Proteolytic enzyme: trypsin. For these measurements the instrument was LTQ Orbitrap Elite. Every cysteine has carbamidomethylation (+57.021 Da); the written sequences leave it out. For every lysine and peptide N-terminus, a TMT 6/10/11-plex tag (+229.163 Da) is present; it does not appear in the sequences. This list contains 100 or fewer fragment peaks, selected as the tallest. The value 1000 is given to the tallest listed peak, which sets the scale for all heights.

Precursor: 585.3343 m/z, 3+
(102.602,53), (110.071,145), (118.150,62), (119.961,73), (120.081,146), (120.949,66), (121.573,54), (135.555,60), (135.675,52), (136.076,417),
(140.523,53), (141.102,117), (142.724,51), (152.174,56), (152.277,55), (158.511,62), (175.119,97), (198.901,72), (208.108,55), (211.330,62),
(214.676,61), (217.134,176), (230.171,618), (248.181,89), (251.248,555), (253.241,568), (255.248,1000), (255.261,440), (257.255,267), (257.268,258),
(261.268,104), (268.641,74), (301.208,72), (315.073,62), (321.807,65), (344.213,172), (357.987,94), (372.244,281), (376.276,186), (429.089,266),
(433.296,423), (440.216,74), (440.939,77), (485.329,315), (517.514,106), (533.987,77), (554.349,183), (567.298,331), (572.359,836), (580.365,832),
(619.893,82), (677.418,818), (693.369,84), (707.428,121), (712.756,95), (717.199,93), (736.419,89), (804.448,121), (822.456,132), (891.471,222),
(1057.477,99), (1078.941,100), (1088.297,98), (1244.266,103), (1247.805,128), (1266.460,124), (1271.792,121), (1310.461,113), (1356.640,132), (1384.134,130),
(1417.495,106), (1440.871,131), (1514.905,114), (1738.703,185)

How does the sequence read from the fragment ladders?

A neutral mass of 1752.981 Da follows from the precursor at m/z 585.3343 with charge 3+.

The y-ion series, read from the C-terminus, with a start of 19.018 (water plus a proton):
y1 376.276: +357.258 = K(+229.16)
y2 433.296: +57.020 = G
y3 580.365: +147.069 = F
y4 677.418: +97.053 = P
Remaining mass between the last y ion and MH+: 1076.57 = a stretch that the mass alone does not identify

b ladder (N-terminus first), start = proton (1.007):
b1 301.208: +300.201 = A with the terminal +229.16
b2 372.244: +71.036 = A
b3 485.329: +113.085 = L/I
b4 572.359: +87.030 = S
b6 822.456: +250.097 = a gap that may be S + Y (this step gives no order)

The complement of y 677.418 lies 255.12 from b 822.456: a stretch that the mass alone does not identify

These steps get as far as AALS[gap 250.097][gap 255.12]PFGK, leaving the gaps open. L = Leu or Ile.

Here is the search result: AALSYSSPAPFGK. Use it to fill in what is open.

250.097: YS, 250.095 by calculation
255.12: SPA, 255.122 by calculation
Total: 1752.982 Da calculated, 1752.981 Da from the precursor.

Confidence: secure
Peak assignments: b4 (572.359); y3 (580.365); y4 (677.418); whole tag (230.171); y2 (433.296); Y immonium (136.076); b3 (485.329); b2 (372.244); b7-18 (891.471); y1 (376.276); b4-18 (554.349); F immonium (120.081); b6 (822.456); b6-18 (804.448); b1 (301.208)